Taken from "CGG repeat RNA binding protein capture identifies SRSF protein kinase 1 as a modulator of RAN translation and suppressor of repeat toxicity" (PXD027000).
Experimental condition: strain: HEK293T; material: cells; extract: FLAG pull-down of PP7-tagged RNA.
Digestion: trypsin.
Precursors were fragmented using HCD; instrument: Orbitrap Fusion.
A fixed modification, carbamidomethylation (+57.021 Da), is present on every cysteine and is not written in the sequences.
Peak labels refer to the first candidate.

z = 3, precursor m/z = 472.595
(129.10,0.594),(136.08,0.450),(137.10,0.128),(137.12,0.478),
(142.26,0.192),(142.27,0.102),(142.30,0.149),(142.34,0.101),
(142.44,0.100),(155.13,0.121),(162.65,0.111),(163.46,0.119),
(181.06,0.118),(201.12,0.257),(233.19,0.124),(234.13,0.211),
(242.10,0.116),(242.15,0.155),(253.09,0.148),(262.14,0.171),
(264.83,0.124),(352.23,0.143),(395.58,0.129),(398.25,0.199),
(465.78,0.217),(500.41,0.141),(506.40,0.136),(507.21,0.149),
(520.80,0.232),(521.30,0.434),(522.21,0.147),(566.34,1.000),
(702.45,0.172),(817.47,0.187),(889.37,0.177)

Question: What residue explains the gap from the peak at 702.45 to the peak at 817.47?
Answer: The gap equals 115.02 and corresponds to aspartate (D), which has a residue mass of 115.03.

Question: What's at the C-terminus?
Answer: Residue: lysine (K).

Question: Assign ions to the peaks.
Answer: y1 +K[+8.0142] (155.13), y4 +SGV (398.25), y6 +PA (566.34), y7 +K[+8.0142] (702.45), y8 +D (817.47), y9 2+ +L (465.78), y1-H2O (137.12), y10-H2O 2+ (520.80), y10-NH3 2+ (521.30)

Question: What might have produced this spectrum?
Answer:
#1 EDLQLDK[+8.0142]PASGVK[+8.0142] | 99%

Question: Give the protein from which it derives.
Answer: General transcription factor II-I (GTF2I, P78347), residues 444 to 456.

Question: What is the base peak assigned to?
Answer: Peak at m/z 566.34, assigned y6: the last 6 residues (PASGVK), charge 1+.

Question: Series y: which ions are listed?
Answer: y1, y4, y6, y7, y8 and y9.

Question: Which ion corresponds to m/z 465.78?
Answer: At m/z 465.78 the ion is y9 2+, which denotes the last 9 residues (LDKPASGVK), charge 2+.